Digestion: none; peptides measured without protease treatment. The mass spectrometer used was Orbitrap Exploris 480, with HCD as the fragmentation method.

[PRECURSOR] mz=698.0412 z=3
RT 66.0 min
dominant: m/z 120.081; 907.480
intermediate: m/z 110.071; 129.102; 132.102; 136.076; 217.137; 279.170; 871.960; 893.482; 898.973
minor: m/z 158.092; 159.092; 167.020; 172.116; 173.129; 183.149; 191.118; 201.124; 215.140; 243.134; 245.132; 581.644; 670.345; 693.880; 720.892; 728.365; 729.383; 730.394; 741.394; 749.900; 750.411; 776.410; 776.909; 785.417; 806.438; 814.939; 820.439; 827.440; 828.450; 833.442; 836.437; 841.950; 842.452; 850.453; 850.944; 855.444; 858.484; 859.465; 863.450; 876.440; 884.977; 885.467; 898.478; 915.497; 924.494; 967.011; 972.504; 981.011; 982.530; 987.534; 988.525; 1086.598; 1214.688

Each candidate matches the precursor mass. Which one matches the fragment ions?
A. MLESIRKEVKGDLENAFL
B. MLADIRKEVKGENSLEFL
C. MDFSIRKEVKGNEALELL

Choose A, MLESIRKEVKGDLENAFL.

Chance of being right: 0.99
Identified fragments: 132.10: y1 | 279.17: y2 | 924.49: y16++ | 245.13: b2 | 730.39: b6 | 858.48: b7 | 987.53: b8 | 1086.60: b9 | 1214.69: b10 | 693.88: b12++ | 750.41: b13++ | 814.94: b14++ | 871.96: b15++ | 907.48: b16++ | 981.01: b17++ | 915.50: y16-H2O++ | 863.45: b15-NH3++ | 898.48: b16-H2O++ | 898.97: b16-NH3++ | 972.50: b17-NH3++ | 217.14: a2 | 173.13: internal SI-CO | 201.12: internal SI | 215.14: internal LE-CO | 243.13: internal LE | 120.08: imm(F)